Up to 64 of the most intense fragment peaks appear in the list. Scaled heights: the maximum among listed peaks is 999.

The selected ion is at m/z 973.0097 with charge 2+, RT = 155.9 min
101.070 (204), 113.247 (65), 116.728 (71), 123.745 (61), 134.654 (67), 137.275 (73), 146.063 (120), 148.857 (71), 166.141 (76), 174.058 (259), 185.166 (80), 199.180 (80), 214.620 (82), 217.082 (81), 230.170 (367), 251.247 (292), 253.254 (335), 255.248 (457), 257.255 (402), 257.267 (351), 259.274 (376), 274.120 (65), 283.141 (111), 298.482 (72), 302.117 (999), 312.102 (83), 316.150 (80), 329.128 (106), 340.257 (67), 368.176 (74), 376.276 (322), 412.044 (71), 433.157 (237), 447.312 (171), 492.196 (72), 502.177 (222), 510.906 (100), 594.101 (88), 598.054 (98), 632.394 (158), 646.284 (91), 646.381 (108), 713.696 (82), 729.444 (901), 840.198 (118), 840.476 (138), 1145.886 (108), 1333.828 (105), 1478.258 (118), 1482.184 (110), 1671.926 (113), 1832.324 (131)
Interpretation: (ac)-MQMSEVILNQPGQAK(tmt)
Posterior probability: 99%
PTMs: acetylation on the N-terminus and a TMT 6/10/11-plex tag on K15
Molecular formula: C80[13C]4H142N21[15N]O26S2
Mass error: +1.9 ppm
Matched intensity: 47%
Bond coverage: 7 of 14
Species: Mytilus galloprovincialis
Fragment ions: 302.12 (b2) | 729.44 (y5) | 230.17 (cleaved tag) | 376.28 (y1) | 174.06 (b1) | 433.16 (b3) | 502.18 (b4-H2O) | 101.07 (imm. Q) | 447.31 (y2) | 632.39 (y4) | 840.48 (y6-NH3) | 146.06 (a1) | 283.14 (internal QPG) | 316.15 (internal SEV) | 274.12 (a2)

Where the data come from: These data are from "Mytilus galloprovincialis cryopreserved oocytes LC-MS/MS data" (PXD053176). The sample was obtained from Mytilus galloprovincialis. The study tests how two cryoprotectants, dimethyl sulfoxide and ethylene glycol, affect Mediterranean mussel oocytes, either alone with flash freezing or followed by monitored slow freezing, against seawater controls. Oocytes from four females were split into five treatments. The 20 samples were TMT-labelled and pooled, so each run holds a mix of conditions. Digest: trypsin. The instrument was LTQ Orbitrap Elite.